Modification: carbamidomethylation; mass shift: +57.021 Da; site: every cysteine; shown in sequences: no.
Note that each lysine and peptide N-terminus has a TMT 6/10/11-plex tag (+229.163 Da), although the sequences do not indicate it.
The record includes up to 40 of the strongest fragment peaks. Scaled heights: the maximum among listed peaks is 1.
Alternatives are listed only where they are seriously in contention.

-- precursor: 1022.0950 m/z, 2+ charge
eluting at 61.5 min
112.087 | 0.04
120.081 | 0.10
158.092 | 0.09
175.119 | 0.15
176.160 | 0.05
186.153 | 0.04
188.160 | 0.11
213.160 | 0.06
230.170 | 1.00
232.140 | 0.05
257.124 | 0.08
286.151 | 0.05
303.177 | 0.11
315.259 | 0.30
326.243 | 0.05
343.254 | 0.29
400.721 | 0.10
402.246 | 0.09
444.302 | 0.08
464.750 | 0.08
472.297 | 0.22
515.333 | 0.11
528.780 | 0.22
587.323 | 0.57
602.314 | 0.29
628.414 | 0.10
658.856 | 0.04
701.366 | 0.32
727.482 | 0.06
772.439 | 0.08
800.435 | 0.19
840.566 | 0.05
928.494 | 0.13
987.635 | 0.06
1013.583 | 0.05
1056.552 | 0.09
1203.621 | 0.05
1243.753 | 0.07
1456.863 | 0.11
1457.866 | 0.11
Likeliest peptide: IEDNVQQFLVLLVAGR
Probability correct: 0.99
Close rivals: nothing close
Monoisotopic mass: 2042.1727 Da
Precursor mass error: +1.3 ppm
Bonds covered: 15 of 15
Protein match: Collagen alpha-3(VI) chain (Col6a3, E9PWQ3)
Protein positions: 935-950
Species: Mus musculus
Residues whose order the peaks leave open: none
Annotated peaks:
112.087: R-NH3 immonium
120.081: F immonium
158.092: y1-NH3
175.119: y1
213.160: internal LV
230.170: cleaved tag
232.140: y2
257.124: internal QQ
286.151: y3-NH3
303.177: y3
315.259: a1
326.243: internal LVL
343.254: b1
402.246: y4
444.302: a2
472.297: b2
515.333: y5
587.323: b3
628.414: y6
701.366: b4
727.482: y7
772.439: a5
800.435: b5
840.566: y8
928.494: b6
987.635: y9
1013.583: parent-NH3²⁺
1056.552: b7
1203.621: b8
1243.753: y11
1456.863: y13
1457.866: y13 iso1

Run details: Taxon: Mus musculus. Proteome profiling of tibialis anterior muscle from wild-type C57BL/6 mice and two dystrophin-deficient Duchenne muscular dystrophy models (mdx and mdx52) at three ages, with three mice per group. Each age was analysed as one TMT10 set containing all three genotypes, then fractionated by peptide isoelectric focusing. Recorded for this sample: strain: C57BL/6 background; material: tibialis anterior muscle; health: mixed: healthy and Duchenne muscular dystrophy models; time: 80 weeks of age; multiplexed genotypes: wild type, mdx, mdx52 (3 mice each); fraction: IEF fraction 34. The peptides come from proteins digested with trypsin. Fragmentation was carried out by HCD, with Q Exactive as the instrument.